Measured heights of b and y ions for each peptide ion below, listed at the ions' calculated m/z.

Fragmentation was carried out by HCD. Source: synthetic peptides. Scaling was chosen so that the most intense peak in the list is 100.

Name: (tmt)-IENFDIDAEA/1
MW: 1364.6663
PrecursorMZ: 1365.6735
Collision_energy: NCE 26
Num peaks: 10
343.254 20 b1
472.297 29 b2
586.340 21 b3
733.408 30 b4
848.435 100 b5
961.519 49 b6
1023.427 2 y9
1076.546 96 b7
1147.583 35 b8
1276.626 44 b9

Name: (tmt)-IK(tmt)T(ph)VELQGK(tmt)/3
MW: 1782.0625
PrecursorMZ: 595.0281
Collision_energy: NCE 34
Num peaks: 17
281.182 3 y3++
337.724 3 y4++
343.254 27 b1
350.760 49 b2++
376.276 28 y1
433.297 100 y2
441.267 21 b3++
490.801 11 b4++
555.322 82 b5++
561.356 82 y3
611.864 26 b6++
674.440 72 y4
675.894 15 b7++
700.512 5 b2
720.915 7 y8++
803.482 56 y5
902.551 49 y6

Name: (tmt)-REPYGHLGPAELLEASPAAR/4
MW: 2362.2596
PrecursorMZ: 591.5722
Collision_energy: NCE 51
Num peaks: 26
175.119 42 y1
207.627 7 y4++
246.156 4 y2
251.143 3 y5++
258.161 2 b2++
317.193 10 y3
323.842 2 b6+++
380.543 7 b8+++
386.271 9 b1
388.219 1 b4++
414.246 24 y4
416.729 23 b5++
485.259 100 b6++
501.278 13 y5
515.314 8 b2
541.801 18 b7++
570.312 58 b8++
572.315 28 y6
618.838 12 b9++
654.357 10 b10++
701.358 22 y7
718.878 8 b11++
775.430 6 b4
814.442 8 y8
832.451 21 b5
969.510 8 b6

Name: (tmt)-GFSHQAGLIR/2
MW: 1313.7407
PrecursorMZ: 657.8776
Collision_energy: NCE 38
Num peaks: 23
175.119 100 y1
287.192 22 b1
288.203 7 y2
393.708 40 b5++
401.287 2 y3
429.227 21 b6++
434.260 20 b2
457.738 76 b7++
458.309 6 y4
514.280 17 b8++
514.785 6 y9++
521.292 35 b3
529.346 11 y5
570.822 2 b9++
657.404 43 y6
786.410 13 b5
794.463 9 y7
857.447 9 b6
881.495 10 y8
914.468 8 b7
1027.552 7 b8
1028.564 7 y9
1140.636 9 b9

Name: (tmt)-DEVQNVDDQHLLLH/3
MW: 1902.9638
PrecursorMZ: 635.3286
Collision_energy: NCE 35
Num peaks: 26
156.077 100 y1
269.161 16 y2
316.698 6 y5++
345.197 13 b1
380.727 1 y6++
382.245 10 y3
438.240 3 y7++
474.240 54 b2
495.329 8 y4
495.754 2 y8++
573.308 52 b3
632.388 6 y5
701.367 30 b4
705.328 17 b10++
760.446 1 y6
761.870 7 b11++
815.410 23 b5
818.412 4 b12++
875.473 3 y7
914.478 3 b6
990.500 5 y8
1029.505 3 b7
1089.569 1 y9
1144.532 5 b8
1203.612 1 y10
1272.591 6 b9

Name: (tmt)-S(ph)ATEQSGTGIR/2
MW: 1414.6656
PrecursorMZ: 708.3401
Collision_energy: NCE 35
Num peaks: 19
175.119 100 y1
288.203 8 y2
345.224 17 y3
397.169 57 b1
446.272 8 y4
468.206 5 b2
503.294 20 y5
569.253 3 b3
590.326 30 y6
698.296 12 b4
718.384 46 y7
826.355 9 b5
847.427 18 y8
913.387 2 b6
948.474 23 y9
970.408 1 b7
1019.512 40 y10
1128.477 5 b9
1241.561 3 b10

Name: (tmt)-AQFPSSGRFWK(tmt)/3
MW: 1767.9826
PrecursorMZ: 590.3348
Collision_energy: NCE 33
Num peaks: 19
301.207 38 b1
355.215 13 y3++
376.276 85 y1
429.266 55 b2
461.777 8 y5++
505.293 6 y6++
530.790 58 b8++
562.355 76 y2
576.334 100 b3
597.335 67 y8++
604.325 15 b9++
670.869 39 y9++
697.364 13 b10++
709.423 66 y3
734.899 51 y10++
760.419 17 b5
847.451 9 b6
904.473 12 b7
1193.663 7 y8

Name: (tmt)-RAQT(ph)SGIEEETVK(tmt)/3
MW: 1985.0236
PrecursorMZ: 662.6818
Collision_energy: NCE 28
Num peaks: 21
293.187 15 b3++
376.276 100 y1
383.694 22 b4++
386.271 6 b1
417.742 4 y5++
427.210 10 b5++
455.721 32 b6++
475.344 58 y2
512.263 68 b7++
576.392 80 y3
576.784 73 b8++
585.367 5 b3
641.306 63 b9++
705.434 53 y4
705.827 63 b10++
756.351 19 b11++
805.885 9 b12++
834.477 49 y5
963.520 47 y6
1133.625 12 y8
1220.657 22 y9

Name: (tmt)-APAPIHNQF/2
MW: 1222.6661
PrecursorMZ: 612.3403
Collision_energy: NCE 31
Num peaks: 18
294.145 2 y2
301.207 18 b1
398.260 2 b2
408.188 6 y3
408.750 39 b6++
462.240 1 y8++
465.772 56 b7++
469.297 30 b3
529.801 40 b8++
545.247 18 y4
566.350 5 b4
658.331 1 y5
679.434 100 b5
755.383 8 y6
816.493 28 b6
826.421 1 y7
923.473 10 y8
930.536 6 b7